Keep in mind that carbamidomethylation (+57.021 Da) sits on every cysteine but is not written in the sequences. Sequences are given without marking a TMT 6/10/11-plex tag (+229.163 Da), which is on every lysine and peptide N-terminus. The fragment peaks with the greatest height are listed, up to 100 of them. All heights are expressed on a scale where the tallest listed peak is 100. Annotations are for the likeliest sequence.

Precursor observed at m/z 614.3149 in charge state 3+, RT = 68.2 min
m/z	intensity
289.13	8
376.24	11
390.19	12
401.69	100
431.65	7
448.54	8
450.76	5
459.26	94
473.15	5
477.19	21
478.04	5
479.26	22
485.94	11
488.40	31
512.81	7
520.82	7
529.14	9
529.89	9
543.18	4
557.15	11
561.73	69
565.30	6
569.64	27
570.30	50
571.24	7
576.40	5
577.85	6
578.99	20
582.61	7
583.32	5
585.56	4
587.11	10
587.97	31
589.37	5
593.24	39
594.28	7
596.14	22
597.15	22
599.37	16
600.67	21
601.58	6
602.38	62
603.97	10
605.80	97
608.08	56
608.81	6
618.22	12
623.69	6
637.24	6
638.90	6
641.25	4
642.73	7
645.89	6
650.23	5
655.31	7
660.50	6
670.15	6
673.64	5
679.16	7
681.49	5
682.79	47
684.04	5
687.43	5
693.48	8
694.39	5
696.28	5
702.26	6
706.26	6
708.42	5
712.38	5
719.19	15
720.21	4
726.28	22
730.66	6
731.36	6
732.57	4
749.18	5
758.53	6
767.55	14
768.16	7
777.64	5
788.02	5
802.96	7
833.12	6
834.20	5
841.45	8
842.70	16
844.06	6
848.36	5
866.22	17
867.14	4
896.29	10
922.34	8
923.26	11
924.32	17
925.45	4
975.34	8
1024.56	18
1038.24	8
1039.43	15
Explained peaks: y2 = 289.13 | y3 = 390.19 | y4 = 477.19 | y6 = 719.19 | y7 = 866.22 | b7 = 975.34 | b7++ = 488.40 | b8++ = 561.73 | b9++ = 618.22 | b10++ = 682.79 | b11++ = 726.28 | b7-H2O++ = 479.26 | y10++ or y5 = 605.80 | precursor-H2O+++ = 608.08 | y4 isotope = 478.04 | y6 isotope = 720.21 | y7 isotope = 867.14
Suggested sequence: MSPSETLFLESTNR
Conf.: 99%
Next best: -
Formula: C76[13C]4H130N19[15N]O27S
Calculated mass: 1839.9240 Da
Error: -0.6 ppm
Intensity explained: 31%
Backbone bonds with an ion: 6 of 13
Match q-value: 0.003
Protein: Ras-related GTP-binding protein D (Rragd, Q7TT45)
Position in protein: 135-148
Protein's organism: Mus musculus
Residues the ladder does not order: M1-L7, N13-R14

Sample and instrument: The analysed material came from Mus musculus. Protein digestion was performed with trypsin. Fragmentation was carried out by CID. Low-resolution MS/MS; allow 0.5 m/z on fragment masses.